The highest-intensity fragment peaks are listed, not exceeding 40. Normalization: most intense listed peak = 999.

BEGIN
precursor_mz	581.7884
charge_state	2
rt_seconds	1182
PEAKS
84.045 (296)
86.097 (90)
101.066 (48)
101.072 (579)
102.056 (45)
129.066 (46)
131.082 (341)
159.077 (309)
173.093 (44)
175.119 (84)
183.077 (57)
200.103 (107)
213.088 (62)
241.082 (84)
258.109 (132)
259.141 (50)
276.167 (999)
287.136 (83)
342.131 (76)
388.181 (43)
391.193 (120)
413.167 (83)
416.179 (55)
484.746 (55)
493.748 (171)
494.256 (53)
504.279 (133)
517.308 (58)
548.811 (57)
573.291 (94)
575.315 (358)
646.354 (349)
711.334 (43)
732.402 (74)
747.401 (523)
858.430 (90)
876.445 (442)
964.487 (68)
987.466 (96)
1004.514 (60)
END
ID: SAQETAALDTR [0.99]
Mods: none
Molecular formula: C46H79N15O20
Monoisotopic mass: 1161.5626 Da
Mass error: -0.3 ppm
Bonds covered: 9 of 10
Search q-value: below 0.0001
Protein match: Gfo/Idh/MocA-like oxidoreductase N-terminal domain-containing protein (FUG_LOCUS477510, A0A2H3HBW3)
Location: 41-51
Organism: Gibberella zeae
Precursor neutral mass: 1161.562 Da
Order taken from the database: S1-A2
Assignments: 175.119 -> y1 +R, 276.167 -> y2 +T, 391.193 -> y3 +D, 504.279 -> y4 +L, 575.315 -> y5 +A, 646.354 -> y6 +A, 747.401 -> y7 +T, 876.445 -> y8 +E, 159.077 -> b2 +SA, 287.136 -> b3 +Q, 416.179 -> b4 +E, 858.430 -> y8-18, 493.748 -> y9-18^2, 131.082 -> a2, 259.141 -> a3, 388.181 -> a4, 173.093 -> internal TA, 200.103 -> internal AQ, 258.109 -> internal QE, 84.045 -> imm. E-18, 86.097 -> imm. L/I, 101.072 -> imm. Q, 102.056 -> imm. E

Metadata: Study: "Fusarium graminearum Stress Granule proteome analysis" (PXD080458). Sample organism: Fusarium graminearum. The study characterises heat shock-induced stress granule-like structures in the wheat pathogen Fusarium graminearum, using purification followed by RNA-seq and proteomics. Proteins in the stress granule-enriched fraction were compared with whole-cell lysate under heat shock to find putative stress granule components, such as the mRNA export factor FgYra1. Sample details: extract: stress granule-enriched fraction. The proteins underwent trypsin digestion. The experiment used Q Exactive as its mass spectrometer.